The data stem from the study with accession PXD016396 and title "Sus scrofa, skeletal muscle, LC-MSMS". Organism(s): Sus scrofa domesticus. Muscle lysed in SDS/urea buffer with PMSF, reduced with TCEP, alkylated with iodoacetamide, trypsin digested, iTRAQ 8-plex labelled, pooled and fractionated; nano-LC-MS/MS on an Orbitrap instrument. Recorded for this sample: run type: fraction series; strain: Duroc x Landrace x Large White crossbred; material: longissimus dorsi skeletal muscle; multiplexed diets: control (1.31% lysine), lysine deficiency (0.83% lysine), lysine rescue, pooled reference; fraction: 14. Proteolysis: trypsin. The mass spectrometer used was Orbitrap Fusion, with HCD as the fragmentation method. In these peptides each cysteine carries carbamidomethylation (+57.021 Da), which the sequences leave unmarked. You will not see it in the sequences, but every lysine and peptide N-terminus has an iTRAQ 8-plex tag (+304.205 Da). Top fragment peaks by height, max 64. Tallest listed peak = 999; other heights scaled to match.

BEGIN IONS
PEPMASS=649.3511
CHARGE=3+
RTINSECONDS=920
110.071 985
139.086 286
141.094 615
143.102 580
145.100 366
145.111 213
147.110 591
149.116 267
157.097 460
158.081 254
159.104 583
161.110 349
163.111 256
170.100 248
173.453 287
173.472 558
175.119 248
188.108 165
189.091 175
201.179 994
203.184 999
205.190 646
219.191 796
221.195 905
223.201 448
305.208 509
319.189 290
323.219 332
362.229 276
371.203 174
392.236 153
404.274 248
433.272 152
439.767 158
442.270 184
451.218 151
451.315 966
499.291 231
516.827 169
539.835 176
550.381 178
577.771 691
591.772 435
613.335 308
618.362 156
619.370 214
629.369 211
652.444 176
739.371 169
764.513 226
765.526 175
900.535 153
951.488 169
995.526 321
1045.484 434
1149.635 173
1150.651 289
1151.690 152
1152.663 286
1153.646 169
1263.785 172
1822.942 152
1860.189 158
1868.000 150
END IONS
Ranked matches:
- GHNQCSGHLTVK (prob. 0.99)
Mods: only the fixed ones
Formula: C68[13C]14H136N26[15N]2O24S
Cleavages seen: 9 of 11
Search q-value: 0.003
Source protein: Titin (A0A480SN35)
Residues: 221-232
Peak assignments: 451.315 [y1]; 550.381 [y2]; 764.513 [y4]; 362.229 [b1]; 499.291 [b2]; 613.335 [b3]; 371.203 [b4²⁺]; 451.218 [b5²⁺]; 1045.484 [b7]; 591.772 [b8²⁺]; 739.371 [b11-H2O²⁺]; 110.071 [H immonium]